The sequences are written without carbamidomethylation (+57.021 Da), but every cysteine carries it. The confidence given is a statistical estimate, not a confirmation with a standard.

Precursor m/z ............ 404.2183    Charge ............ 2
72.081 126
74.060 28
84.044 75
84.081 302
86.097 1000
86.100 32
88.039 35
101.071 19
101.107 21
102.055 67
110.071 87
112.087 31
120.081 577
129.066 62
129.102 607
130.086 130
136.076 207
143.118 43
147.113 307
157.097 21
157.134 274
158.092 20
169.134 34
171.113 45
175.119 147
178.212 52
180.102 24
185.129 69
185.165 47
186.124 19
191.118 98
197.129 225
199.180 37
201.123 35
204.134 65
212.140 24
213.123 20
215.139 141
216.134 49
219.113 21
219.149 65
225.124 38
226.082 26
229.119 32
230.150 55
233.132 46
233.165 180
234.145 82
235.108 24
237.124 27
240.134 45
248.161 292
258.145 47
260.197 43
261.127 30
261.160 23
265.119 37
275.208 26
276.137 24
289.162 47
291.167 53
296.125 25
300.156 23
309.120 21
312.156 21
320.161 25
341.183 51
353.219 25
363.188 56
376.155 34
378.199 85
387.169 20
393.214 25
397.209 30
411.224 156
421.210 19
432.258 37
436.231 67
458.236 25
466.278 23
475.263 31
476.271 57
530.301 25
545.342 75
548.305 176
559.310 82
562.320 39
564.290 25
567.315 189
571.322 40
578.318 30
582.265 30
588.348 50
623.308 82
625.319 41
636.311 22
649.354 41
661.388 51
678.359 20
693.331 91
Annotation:
147.113	y(1)
248.161	y(2)
363.188	y(3)
476.271	y(4)
623.308	y(5)
312.156	y(5)++
185.129	b(2)
129.102	y(1)-H2O
130.086	y(1)-NH3
230.150	y(2)-H2O
559.310	y(5)-CH4SO
157.134	a(2)
376.155	int(M[Oxidation]ID)
74.060	imm(T)
84.081	imm(K-NH3)
86.097	imm(L/I)
88.039	imm(D)
101.107	imm(K)
Candidate: ALM[Oxidation]IDTK - almost certain
Monoisotopic mass: 806.4208 Da | Precursor error: +1.6 ppm | Matched intensity: 41% | Cleavages seen: 5 of 6 | Neutral mass: 806.422 Da | Residues the ladder does not order: A1-L2

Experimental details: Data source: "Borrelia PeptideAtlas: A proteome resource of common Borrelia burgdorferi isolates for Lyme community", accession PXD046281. Sample from Borreliella burgdorferi. Recorded for this sample: run type: fraction series; strain: B31-5A4; extract: total proteome, high pH reversed-phase fractionation; fraction: fraction 10.